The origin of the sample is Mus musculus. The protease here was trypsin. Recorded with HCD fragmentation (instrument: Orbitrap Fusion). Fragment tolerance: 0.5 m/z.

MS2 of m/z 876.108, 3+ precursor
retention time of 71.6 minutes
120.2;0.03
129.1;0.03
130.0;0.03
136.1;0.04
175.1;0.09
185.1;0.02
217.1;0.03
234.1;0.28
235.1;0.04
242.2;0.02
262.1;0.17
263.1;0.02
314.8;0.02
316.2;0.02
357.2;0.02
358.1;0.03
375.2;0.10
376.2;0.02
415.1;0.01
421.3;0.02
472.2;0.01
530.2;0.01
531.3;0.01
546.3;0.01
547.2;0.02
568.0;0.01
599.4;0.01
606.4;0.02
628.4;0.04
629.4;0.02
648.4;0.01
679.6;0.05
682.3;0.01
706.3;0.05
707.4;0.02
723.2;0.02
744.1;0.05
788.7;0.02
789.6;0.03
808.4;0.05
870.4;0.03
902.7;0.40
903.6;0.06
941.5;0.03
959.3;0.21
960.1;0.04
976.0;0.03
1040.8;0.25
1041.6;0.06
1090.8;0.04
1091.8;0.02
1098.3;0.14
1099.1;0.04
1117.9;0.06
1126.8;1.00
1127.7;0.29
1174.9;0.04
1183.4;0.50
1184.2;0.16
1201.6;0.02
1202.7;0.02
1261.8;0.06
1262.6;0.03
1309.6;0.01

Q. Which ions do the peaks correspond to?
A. 175.1 y1 +R, 606.4 y5, 1201.6 y10, 679.6 y11(2+) +R, 744.1 y12(2+) +E, 808.4 y13(2+) +E, 902.7 y15(2+) +GM, 959.3 y16(2+) +I, 1040.8 y17(2+) +Y, 1098.3 y18(2+) +D, 1126.8 y19(2+) +G, 1183.4 y20(2+) +I, 262.1 b2 +NF, 375.2 b3 +I, 547.2 b5 +GD, 357.2 b3-18, 358.1 b3-17, 234.1 a2, 870.4 precursor-18(3+), 120.2 immonium F, 136.1 immonium Y, 376.2 b3 M+1, 1202.7 y10 M+1

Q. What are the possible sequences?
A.
- NFIGDYIGMEERPELQQFVGKR (confident)

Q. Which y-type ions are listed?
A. y1, y5, y10, y11, y12, y13, y15, y16, y17, y18, y19 and y20.

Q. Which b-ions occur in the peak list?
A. b2, b3 and b5.

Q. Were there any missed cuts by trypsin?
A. 1; cleavage was missed after K21.